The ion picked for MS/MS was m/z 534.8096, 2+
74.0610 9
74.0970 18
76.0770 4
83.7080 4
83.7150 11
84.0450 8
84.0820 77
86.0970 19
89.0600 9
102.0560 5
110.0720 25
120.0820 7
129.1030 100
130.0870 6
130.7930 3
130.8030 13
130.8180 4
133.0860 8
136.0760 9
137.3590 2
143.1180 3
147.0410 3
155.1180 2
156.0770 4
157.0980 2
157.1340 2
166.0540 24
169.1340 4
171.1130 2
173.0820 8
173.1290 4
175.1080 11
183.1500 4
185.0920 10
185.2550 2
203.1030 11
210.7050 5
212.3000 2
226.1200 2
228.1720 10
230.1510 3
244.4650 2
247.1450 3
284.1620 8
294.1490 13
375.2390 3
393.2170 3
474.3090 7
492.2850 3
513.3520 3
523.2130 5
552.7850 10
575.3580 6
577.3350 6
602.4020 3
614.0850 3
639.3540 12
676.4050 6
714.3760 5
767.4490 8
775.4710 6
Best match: TTVKFVVKM(ox)
Probability: 99%
Error: -0.2 ppm | Intensity explained: 41% | Backbone bonds with an ion: 7 of 8 | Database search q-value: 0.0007
What each peak is: y1 = 166.0540 | y2 = 294.1490 | y3 = 393.2170 | y4 = 492.2850 | y5 = 639.3540 | y6 = 767.4490 | b2 = 203.1030 | b5 = 577.3350 | b6 = 676.4050 | b7 = 775.4710 | y1-CH4SO = 102.0560 | y2-CH4SO = 230.1510 | y5-CH4SO = 575.3580 | b2-H2O = 185.0920 | b3-H2O = 284.1620 | a1 = 74.0610 | a2 = 175.1080 | internal VKF = 375.2390 | internal VKFV = 474.3090 | K-NH3 immonium = 84.0820 | F immonium = 120.0820

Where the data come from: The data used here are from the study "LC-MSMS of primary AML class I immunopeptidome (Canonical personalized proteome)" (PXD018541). Species sampled: Homo sapiens. Sample conditions: material: leukemic blasts; clinical group: acute myeloid leukemia; extract: MHC class I peptides. Data were acquired on peptides that had not been treated with a protease. MS instrument: Q Exactive HF.